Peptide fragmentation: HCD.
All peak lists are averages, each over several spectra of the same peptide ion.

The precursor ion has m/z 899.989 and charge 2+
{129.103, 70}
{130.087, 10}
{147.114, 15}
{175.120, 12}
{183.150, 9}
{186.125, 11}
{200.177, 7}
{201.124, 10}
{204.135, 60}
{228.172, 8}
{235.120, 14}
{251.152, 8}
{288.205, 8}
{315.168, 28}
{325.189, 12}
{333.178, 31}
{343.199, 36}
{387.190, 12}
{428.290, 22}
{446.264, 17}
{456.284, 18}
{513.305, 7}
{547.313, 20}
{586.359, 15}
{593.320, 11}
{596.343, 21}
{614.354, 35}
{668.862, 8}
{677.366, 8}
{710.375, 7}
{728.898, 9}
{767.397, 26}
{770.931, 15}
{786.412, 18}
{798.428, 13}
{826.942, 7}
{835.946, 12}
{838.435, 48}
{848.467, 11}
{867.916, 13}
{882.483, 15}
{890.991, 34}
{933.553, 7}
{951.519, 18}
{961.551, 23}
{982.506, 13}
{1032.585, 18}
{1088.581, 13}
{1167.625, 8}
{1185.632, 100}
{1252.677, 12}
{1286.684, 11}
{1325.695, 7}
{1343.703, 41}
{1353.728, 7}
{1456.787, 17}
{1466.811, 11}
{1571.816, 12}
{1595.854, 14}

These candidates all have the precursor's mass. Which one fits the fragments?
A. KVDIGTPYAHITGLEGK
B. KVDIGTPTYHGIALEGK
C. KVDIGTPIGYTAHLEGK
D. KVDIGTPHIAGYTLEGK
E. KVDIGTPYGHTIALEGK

D
The number of matched b and y ions is 25 for A, 25 for B, 25 for C, 34 for D and 25 for E.

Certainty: near certain, 99%
Explained peaks: 129.103 = y1-H2O+ | 130.087 = y1-NH3+ | 147.114 = y1+ | 186.125 = y2-H2O+ | 200.177 = a2+ | 204.135 = y2+ | 228.172 = b2+ | 235.120 = internal PH | 251.152 = internal HI | 315.168 = y3-H2O+ | 325.189 = b3-H2O+ | 333.178 = y3+ | 343.199 = b3+ | 387.190 = internal DIGT | 428.290 = a4+ | 446.264 = y4+ | 456.284 = b4+ | 513.305 = b5+ | 547.313 = y5+ | 586.359 = a6+ | 593.320 = y11++ | 596.343 = b6-H2O+ | 614.354 = b6+ | 677.366 = b13++ | 710.375 = y6+ | 728.898 = y14++ | 767.397 = y7+ | 786.412 = y15++ | 798.428 = b15++ | 826.942 = b16++ | 835.946 = y16++ | 838.435 = y8+ | 848.467 = b8+ | 890.991 = parent-H2O++ | 933.553 = a9+ | 951.519 = y9+ | 961.551 = b9+ | 1032.585 = b10+ | 1088.581 = y10+ | 1167.625 = y11-H2O+ | 1185.632 = y11+ | 1252.677 = b12+ | 1286.684 = y12+ | 1325.695 = y13-H2O+ | 1343.703 = y13+ | 1353.728 = b13+ | 1456.787 = y14+ | 1466.811 = b14+ | 1571.816 = y15+ | 1595.854 = b15+